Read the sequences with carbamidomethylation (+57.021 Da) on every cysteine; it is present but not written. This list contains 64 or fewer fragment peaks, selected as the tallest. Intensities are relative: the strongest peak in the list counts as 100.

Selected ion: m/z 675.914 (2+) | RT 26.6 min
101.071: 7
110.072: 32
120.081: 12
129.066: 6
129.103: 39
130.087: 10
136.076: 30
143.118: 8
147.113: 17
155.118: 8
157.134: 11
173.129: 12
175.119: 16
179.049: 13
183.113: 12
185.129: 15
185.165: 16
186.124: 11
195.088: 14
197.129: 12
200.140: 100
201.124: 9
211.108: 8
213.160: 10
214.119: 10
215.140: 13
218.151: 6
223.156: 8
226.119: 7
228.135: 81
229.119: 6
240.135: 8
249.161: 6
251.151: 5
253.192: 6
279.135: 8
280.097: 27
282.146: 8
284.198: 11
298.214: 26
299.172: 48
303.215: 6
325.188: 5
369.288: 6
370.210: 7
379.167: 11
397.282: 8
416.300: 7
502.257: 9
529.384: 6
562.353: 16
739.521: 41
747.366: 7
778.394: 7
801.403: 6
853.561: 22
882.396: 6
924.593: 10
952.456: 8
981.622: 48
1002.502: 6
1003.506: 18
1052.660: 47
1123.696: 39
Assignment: no peptide assigned
Neutral mass: 1349.813 Da

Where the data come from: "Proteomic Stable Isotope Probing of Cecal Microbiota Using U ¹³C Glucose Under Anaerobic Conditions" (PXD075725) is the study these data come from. The sample: organism: mouse cecal microbiota; treatment: 100% U-13C glucose labelling; medium: deoxygenated M9 medium with 0.3 g/L sodium thioglycolate; setting: anaerobic incubation. The digestion used trypsin. MS instrument: Orbitrap Fusion Lumos | fragmentation: HCD.